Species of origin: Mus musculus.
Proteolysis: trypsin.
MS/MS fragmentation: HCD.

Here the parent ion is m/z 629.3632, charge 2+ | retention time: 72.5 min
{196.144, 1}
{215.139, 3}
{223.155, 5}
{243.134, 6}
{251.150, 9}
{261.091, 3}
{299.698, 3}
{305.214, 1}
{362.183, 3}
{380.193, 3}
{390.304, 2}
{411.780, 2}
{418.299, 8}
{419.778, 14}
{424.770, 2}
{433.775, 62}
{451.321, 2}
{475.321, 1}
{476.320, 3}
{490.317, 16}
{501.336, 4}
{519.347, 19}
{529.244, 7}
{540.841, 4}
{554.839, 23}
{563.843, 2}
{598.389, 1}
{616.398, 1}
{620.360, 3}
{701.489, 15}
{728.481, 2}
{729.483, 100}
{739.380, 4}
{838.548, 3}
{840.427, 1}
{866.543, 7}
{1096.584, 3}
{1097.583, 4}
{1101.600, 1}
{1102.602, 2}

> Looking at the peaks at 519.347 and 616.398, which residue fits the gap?
For a gap of 97.051, the match is proline (P), with residue mass 97.053.

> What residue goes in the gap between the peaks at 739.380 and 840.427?
The spacing comes out at 101.047. That corresponds to threonine (T), residue mass 101.048.

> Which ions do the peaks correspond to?
- 529.24: y4
- 739.38: y6
- 840.43: y7
- 418.30: b1
- 519.35: b2
- 616.40: b3
- 729.48: b4
- 866.54: b5
- 433.78: b5++
- 490.32: b6++
- 554.84: b7++
- 261.09: y2-H2O
- 501.34: b2-H2O
- 598.39: b3-H2O
- 424.77: b5-H2O++
- 390.30: a1
- 701.49: a4
- 838.55: a5
- 620.36: parent-H2O++
- 215.14: LE-CO internal
- 223.16: LH-CO internal
- 243.13: LE internal
- 251.15: LH internal
- 362.18: HLE-H2O internal
- 380.19: HLE internal
- 305.21: intact tag

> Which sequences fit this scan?
1) [TMTpro]-LTPLHLEM, 99%

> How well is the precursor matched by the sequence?
Against the calculated m/z of 629.3634, the error is -0.4 ppm.

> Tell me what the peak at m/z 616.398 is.
The signal at m/z 616.398 is annotated b3: the first 3 residues (LTP), charge 1+.

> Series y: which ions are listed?
y4, y6 and y7.